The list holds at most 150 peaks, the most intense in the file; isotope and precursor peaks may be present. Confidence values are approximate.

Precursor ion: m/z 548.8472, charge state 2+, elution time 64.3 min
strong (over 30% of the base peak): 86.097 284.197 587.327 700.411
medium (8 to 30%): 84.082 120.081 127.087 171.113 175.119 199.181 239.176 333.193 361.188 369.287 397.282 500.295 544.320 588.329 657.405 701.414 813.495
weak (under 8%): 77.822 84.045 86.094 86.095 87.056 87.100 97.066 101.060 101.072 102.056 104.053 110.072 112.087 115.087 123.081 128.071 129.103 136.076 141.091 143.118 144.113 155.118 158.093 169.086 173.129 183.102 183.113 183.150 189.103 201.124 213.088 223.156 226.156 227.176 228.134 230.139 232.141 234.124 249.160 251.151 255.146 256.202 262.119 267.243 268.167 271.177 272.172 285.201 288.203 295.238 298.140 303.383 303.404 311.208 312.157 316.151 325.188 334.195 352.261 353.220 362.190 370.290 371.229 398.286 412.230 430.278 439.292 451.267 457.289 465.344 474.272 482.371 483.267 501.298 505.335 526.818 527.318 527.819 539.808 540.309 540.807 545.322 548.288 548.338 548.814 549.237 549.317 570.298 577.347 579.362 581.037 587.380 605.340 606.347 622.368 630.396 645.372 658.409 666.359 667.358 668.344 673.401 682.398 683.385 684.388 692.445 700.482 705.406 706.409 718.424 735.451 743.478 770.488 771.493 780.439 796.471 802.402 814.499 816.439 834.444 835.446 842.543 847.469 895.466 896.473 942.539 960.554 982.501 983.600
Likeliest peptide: LGLLLSGK(+43.01)PR
Confidence in the match: probable, 90%
Mods: carbamylation on K8
Calculated mass: 1095.6764 Da
Precursor error: +3.1 ppm
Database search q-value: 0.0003
Protein: Large ribosomal subunit protein uL18 (rpl18, Q6LXD4)
Protein positions: 25-34
Peak labels: 86.097 imm L/I, 87.100 imm L/I 13C, 112.087 imm R-NH3, 143.118 a2, 158.093 y1-NH3, 171.113 b2, 173.129 internal LS-CO, 175.119 y1, 183.113 internal LS-H2O, 199.181 internal LL-CO, 201.124 internal LS, 227.176 internal LL, 255.146 y2-NH3, 256.202 a3, 272.172 y2, 284.197 b3, 285.201 b3 13C, 369.287 a4, 370.290 a4 13C, 371.229 internal LLSG, 397.282 b4, 398.286 b4 13C, 483.267 y4-NH3, 500.295 y4, 501.298 y4 13C, 570.298 y5-NH3, 587.327 y5, 588.329 y5 13C, 682.398 y6-H2O, 683.385 y6-NH3, 684.388 y6-NH3 13C, 700.411 y6, 701.414 y6 13C, 796.471 y7-NH3, 813.495 y7, 814.499 y7 13C, 983.600 y9

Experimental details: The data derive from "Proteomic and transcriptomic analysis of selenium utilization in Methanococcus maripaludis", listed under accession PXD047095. organism=Methanococcus maripaludis. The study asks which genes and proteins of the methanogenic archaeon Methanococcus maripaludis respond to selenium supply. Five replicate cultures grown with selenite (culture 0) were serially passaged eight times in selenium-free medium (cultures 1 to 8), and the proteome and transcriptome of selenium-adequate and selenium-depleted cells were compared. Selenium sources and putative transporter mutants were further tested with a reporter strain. Cell pellets lysed in urea/thiourea, reduced with DTT, alkylated with iodoacetamide, trypsin digested, ZipTip C18 desalted; nanoLC on Acclaim PepMap C18 with label-free DDA on a Q Exactive HF via NanoMate. Sample conditions: strain: JJ (DSM 2067); genome: CP026606; material: cells; medium: McSe medium. Proteolytic enzyme: trypsin. These are HCD spectra.